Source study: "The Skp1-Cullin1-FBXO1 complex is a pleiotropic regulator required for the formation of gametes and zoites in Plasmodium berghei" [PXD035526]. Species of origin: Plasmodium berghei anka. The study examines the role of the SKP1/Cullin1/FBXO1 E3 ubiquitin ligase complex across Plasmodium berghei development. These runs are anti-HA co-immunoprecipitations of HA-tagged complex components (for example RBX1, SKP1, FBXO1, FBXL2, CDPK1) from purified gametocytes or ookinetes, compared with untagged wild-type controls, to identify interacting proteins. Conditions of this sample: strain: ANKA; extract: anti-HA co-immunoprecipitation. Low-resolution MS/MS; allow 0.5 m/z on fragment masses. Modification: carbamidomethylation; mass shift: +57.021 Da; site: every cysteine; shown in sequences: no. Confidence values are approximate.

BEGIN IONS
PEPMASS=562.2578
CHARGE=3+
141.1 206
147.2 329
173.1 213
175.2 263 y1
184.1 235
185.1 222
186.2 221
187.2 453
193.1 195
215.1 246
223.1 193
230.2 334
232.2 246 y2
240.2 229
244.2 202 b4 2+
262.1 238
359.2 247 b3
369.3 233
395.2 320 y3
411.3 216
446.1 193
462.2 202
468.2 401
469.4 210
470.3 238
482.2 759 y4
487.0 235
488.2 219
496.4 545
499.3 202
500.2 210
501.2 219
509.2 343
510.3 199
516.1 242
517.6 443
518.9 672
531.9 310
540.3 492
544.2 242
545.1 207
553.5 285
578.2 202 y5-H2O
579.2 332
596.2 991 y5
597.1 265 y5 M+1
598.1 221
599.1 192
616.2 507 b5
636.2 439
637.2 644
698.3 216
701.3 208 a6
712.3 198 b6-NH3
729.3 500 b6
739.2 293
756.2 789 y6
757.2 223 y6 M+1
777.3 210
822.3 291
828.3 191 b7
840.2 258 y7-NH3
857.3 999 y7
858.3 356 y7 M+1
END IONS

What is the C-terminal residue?
Arginine (R)

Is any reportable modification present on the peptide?
No, there is none to report.

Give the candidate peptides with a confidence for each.
NDEKEIVTCNSYGR - almost certain

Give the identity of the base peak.
Ion y7 is the peak at m/z 857.3: the last 7 residues (TCNSYGR), charge 1+.

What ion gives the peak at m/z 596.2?
Ion y5 is the peak at m/z 596.2: the last 5 residues (NSYGR), charge 1+.

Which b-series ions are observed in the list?
b3, b4, b5, b6 and b7.

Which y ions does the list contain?
y1, y2, y3, y4, y5, y6 and y7.